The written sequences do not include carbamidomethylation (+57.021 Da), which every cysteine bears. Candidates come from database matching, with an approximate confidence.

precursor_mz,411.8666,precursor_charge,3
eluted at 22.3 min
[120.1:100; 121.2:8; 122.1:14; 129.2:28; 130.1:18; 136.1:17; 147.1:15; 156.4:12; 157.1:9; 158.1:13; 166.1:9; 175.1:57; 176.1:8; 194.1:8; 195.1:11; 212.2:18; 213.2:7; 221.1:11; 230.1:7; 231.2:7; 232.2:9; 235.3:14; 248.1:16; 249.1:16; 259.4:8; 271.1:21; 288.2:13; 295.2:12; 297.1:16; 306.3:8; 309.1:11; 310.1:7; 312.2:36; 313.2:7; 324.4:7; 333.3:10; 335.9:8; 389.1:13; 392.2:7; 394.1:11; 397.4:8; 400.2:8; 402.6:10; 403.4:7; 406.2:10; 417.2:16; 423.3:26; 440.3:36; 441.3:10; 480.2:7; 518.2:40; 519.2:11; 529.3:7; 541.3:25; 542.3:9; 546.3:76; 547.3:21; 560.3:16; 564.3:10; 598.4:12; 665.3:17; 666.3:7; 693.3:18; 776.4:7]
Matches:
#1 MREEFTQHR (near certain, 99%)
Formula: C51H80N18O16S
Matched intensity: 50%
Backbone bonds with an ion: 7 of 8
Source protein: Uncharacterized protein (30M24.380, Q586P5)
Position in protein: 146-154
Neutral mass: 1232.578 Da
Order not fixed by the main ion series: M1-R2
Peak identities:
* 175.1 = y1
* 312.2 = y2
* 440.3 = y3
* 541.3 = y4
* 288.2 = b2
* 417.2 = b3
* 546.3 = b4
* 693.3 = b5
* 158.1 = y1-17
* 295.2 = y2-17
* 423.3 = y3-17
* 529.3 = b4-17
* 776.4 = b6-18
* 271.1 = y4^2+ or b2-17
* 400.2 = b3-17 or y6-18^2+
* 406.2 = parent-18^3+
* 120.1 = immonium F
* 441.3 = y3 M+1
* 542.3 = y4 M+1
* 547.3 = b4 M+1

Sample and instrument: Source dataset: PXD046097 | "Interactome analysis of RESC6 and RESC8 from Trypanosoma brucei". organism=Trypanosoma brucei. Sample details: strain: procyclic form 29-13; material: mitochondrial extract; extract: streptavidin pulldown of biotinylated proteins; genotype: RESC6-TurboID, RESC14 RNAi. For digestion, trypsin was used. Instrument: Orbitrap Fusion Lumos (fragmentation by HCD). Expect fragment mass errors of up to 0.5 m/z.